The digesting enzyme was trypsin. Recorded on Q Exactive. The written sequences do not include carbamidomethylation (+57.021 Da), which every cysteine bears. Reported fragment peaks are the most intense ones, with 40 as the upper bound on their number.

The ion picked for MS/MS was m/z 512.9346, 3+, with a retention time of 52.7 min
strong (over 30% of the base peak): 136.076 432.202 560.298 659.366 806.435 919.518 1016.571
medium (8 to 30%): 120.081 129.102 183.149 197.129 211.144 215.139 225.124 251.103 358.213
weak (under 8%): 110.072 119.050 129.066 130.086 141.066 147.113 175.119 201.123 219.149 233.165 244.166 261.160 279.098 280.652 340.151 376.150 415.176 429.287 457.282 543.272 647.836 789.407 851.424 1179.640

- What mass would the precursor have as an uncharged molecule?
  With 1.00728 as the proton mass, (m/z − 1.00728) × 3 = 1535.782 Da.

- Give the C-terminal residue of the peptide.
  R, that is, arginine.

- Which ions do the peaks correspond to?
  806.435  y6
1016.571  y8
659.366  y5
919.518  y7
136.076  immonium Y
432.202  y3
560.298  y4
183.149  int(PL-CO)
211.144  int(PL)
120.081  immonium F
215.139  a2
251.103  int(DY-CO)
358.213  int(PLF)
225.124  b2-H2O
1179.640  y9
175.119  y1
415.176  y3-NH3
233.165  int(LF-CO)
340.151  b3-H2O
376.150  int(DYP)
261.160  int(LF)
280.652  y4^2
457.282  int(PLFV)
647.836  y10^2
789.407  y6-NH3
543.272  y4-NH3
279.098  int(DY)

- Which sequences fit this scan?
  ELDYPLFVKPCR (high)